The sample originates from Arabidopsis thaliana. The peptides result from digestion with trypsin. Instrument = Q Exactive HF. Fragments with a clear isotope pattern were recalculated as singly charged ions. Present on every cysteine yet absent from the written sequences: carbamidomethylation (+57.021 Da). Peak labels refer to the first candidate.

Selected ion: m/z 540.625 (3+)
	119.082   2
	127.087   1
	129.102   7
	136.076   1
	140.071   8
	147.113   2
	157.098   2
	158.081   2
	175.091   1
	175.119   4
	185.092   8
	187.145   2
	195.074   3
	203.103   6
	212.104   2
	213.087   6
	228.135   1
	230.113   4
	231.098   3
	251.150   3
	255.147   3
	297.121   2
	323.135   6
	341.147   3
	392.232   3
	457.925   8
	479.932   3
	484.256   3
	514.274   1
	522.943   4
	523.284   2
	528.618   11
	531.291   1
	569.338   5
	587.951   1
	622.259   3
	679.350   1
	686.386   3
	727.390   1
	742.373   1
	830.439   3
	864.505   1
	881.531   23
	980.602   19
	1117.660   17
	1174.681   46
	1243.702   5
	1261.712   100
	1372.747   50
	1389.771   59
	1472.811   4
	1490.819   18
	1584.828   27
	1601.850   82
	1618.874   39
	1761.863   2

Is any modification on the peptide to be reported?
No reportable modification.

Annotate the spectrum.
y1 175.119, y5 569.338, y8 881.531, y9 980.602, y10 1117.660, y11 1174.681, y12 1261.712, y13 1389.771, y14 1490.819, b2 231.098, y2-NH3 255.147, y4-NH3²⁺ 228.135, y8-NH3 864.505, y12-H2O 1243.702, y13-NH3 1372.747, y13-H2O²⁺ 686.386, y14-H2O 1472.811, b2-H2O 213.087, b3-H2O 341.147, b6-H2O 622.259, a2 203.103, int. VG-CO 129.102, int. VG 157.098, int. PS 185.092, int. TQ-H2O 212.104, int. TQ 230.113

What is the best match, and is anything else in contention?
1. ETQSGHVGVRPSIPR [99%]

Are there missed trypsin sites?
No missed sites.

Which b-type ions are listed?
b2.

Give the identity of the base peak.
m/z 1261.712 is due to y12, that is, the last 12 residues (SGHVGVRPSIPR), charge 1+.